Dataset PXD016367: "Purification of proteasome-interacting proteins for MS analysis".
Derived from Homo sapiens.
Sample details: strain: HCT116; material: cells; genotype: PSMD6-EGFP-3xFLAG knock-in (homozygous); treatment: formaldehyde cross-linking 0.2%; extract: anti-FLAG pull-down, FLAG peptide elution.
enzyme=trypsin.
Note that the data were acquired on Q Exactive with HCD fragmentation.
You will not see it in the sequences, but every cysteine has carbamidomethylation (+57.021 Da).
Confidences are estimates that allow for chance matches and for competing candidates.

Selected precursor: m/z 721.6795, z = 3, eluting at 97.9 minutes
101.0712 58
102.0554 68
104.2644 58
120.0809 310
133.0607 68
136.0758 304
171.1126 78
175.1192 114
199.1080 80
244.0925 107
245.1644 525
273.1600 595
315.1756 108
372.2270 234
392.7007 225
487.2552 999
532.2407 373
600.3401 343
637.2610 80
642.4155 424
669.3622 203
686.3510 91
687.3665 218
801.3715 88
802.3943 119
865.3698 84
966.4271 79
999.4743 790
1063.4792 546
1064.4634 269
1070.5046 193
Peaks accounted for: y1 175.1192; y5 637.2610; y7 865.3698; y8 966.4271; y9 1063.4792; y9++ 532.2407; b2 273.1600; b3 372.2270; b4 487.2552; b5 600.3401; b6 687.3665; b7 802.3943; y3-CH4SO 315.1756; y6-CH4SO 686.3510; y7-CH4SO 801.3715; y9-CH4SO 999.4743; y10-CH4SO 1070.5046; b6-H2O 669.3622; a2 245.1644; int VA 171.1126; int PT 199.1080; int DQ 244.0925; Q immonium 101.0712; E immonium 102.0554; F immonium 120.0809
Top candidate: [Delta:H(2)C(2)]-FVVDLSDQVAPTDIEEGM[Oxidation]R (90%)
Modifications: an acetaldehyde adduct on the N-terminus and oxidation on M18; Calculated mass: 2162.0202 Da; Mass error: -1.6 ppm; Matched intensity: 83%; Source protein: 26S proteasome regulatory subunit 7 (PSMC2, P35998); Species: Homo sapiens; Measured neutral mass: 2162.017 Da; Residues whose order the peaks leave open: F1-V2, Q8-A10, D13-I14, E15-M18